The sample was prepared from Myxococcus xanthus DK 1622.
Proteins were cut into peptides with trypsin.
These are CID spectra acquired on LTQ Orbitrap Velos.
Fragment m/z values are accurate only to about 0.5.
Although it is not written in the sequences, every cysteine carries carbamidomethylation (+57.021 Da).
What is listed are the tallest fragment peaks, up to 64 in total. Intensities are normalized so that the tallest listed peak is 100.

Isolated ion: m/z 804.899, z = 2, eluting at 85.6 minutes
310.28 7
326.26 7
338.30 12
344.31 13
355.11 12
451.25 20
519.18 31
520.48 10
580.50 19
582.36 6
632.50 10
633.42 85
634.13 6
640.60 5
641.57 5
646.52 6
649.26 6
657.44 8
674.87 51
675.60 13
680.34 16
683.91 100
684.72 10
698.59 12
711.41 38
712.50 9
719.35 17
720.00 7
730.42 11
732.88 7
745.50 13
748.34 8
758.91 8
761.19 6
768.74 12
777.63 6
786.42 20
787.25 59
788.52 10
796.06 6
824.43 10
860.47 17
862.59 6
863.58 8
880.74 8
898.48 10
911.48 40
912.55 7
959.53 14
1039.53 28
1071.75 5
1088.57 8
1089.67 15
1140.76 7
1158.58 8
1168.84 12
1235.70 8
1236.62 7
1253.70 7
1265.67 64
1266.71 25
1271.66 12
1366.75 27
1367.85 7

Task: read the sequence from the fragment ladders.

The precursor sits at m/z 804.899 with charge 2+, so the neutral mass is 1607.783 Da.

y series, C-terminal end first, starting from the mass of water plus a proton (19.018):
y2 338.30: +319.28 = a gap that could be R + Y
y3 451.25: +112.95 = L/I
y4 580.50: +129.25 = E
y5 711.41: +130.91 = M
y6 824.43: +113.02 = L/I
y7 911.48: +87.05 = S
y8 1039.53: +128.05 = K/Q
y9 1168.84: +129.31 = E
y10 1265.67: +96.83 = P
y11 1366.75: +101.08 = T
From the end of the y ladder to the whole peptide (MH+): 242.04 = a gap that could be E + L/I, or K/Q + N

b ladder, read from the N-terminal end, beginning with a proton (1.007):
b ion 344.31: +343.30 = an unresolved gap
b ion 698.59: +354.28 = an unresolved gap
b ion 898.48: +199.89 = a gap that could be A + E, or L/I + S, or T + V
b ion 1158.58: +260.10 = a gap that could be E + M, or F + L/I, or L/I + M(+15.99), or P + Y
b ion 1271.66: +113.08 = L/I
Delta (MH+ - H2O - last b): 319.12 = a gap that could be R + Y

From these steps alone: {242.04}TPE(K/Q)SLMEL{319.28}. Any L could be I.

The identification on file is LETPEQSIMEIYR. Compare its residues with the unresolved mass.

The gap of 242.04 is LE, calculated 242.127.
The gap of 319.28 is YR, calculated 319.164.
The peptide's calculated mass is 1607.787 Da.

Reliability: very strong
Marked peaks: b3-H2O = 326.26 | y2 = 338.30 | b3 = 344.31 | y3 = 451.25 | y8++ = 520.48 | y4 = 580.50 | y10++ = 633.42 | y11-H2O++ = 674.87 | b6-H2O = 680.34 | y11++ = 683.91 | b6 = 698.59 | y5 = 711.41 | y5 isotope = 712.50 | y12++ = 748.34 | p-H2O++ = 796.06 | y6 = 824.43 | b8 = 898.48 | y7 = 911.48 | y7 isotope = 912.55 | y8 = 1039.53 | b10-H2O = 1140.76 | b10 = 1158.58 | y9 = 1168.84 | b11-H2O = 1253.70 | y10 = 1265.67 | y10 isotope = 1266.71 | b11 = 1271.66 | y11 = 1366.75 | y11 isotope = 1367.85